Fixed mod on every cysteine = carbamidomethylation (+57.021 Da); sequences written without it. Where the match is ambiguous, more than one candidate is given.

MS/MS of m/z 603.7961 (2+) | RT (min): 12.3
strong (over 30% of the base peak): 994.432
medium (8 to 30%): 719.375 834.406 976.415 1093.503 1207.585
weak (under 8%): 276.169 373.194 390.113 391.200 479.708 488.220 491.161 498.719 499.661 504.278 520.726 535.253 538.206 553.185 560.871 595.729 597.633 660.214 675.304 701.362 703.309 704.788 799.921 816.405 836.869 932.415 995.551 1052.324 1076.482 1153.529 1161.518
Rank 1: IVCDNTLDTR - very high
Formula: C48H83N15O19S
Mass error: +5.5 ppm
Intensity explained: 77%
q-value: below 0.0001
Observed mass: 1205.578 Da
Stretches of unproven order: N5-T6, T9-R10
Annotation: 276.169 y2 | 373.194 b3 | 390.113 int(CDN) | 391.200 y3 | 488.220 b4 | 491.161 int(CDNT) | 504.278 y4 | 701.362 y6-H2O | 703.309 b6 | 719.375 y6 | 816.405 b7 | 834.406 y7 | 976.415 y8-H2O | 994.432 y8 | 1076.482 y9-NH3 | 1093.503 y9

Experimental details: The sample was taken from Phytophthora nicotianae. Conditions of this sample: material: zoospore flagella membrane fraction; time: zoospore stage; medium: V8 liquid medium, then 2% water agar for 7 days, zoospores released in water; extract: membrane-enriched (Mem-PER), SDS-PAGE gel band in-gel tryptic digest. Cleaved with trypsin. Measured on timsTOF Pro.